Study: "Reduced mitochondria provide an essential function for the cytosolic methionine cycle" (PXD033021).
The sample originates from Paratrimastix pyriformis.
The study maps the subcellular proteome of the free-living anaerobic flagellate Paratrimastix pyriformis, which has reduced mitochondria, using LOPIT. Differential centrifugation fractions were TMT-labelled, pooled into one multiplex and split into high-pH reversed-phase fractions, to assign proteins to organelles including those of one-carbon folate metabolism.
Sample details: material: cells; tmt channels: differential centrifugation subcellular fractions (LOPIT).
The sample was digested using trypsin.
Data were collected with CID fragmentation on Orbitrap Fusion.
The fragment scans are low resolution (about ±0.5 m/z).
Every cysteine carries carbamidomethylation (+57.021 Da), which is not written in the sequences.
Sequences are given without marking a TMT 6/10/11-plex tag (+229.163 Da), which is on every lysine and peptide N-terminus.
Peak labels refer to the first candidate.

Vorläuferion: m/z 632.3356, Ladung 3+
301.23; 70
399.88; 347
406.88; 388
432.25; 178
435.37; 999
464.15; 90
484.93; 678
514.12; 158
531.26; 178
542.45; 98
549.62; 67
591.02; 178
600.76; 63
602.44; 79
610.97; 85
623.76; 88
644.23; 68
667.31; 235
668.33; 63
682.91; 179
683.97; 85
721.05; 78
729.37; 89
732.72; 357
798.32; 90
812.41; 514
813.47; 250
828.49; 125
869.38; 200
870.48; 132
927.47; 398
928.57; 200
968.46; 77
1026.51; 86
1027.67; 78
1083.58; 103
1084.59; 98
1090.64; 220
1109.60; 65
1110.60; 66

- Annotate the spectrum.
  432.25 -> y3 +QER, 531.26 -> y4 +V, 644.23 -> y5 +L, 812.41 -> y7 +PA, 406.88 -> y7^2, 927.47 -> y8 +D, 464.15 -> y8^2, 1026.51 -> y9 +V, 549.62 -> y10^2 +A, 301.23 -> b1 +A, 667.31 -> b5, 399.88 -> b6^2 +M, 869.38 -> b7 +A, 435.37 -> b7^2, 968.46 -> b8 +V, 484.93 -> b8^2, 1083.58 -> b9 +D, 542.45 -> b9^2, 591.02 -> b10^2 +P, 682.91 -> b12^2 +AL, 732.72 -> b13^2 +V, 514.12 -> y9^2 or y4-NH3, 798.32 -> b6 or y15^2, 668.33 -> b5 iso1, 813.47 -> y7 iso1, 870.48 -> b7 iso1, 928.57 -> y8 iso1

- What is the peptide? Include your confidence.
  APPGDMAVDPALVQER
Certainty: near certain, 99%

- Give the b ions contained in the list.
  b1, b5, b6, b7, b8, b9, b10, b12 and b13.

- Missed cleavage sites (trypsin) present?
  No missed sites.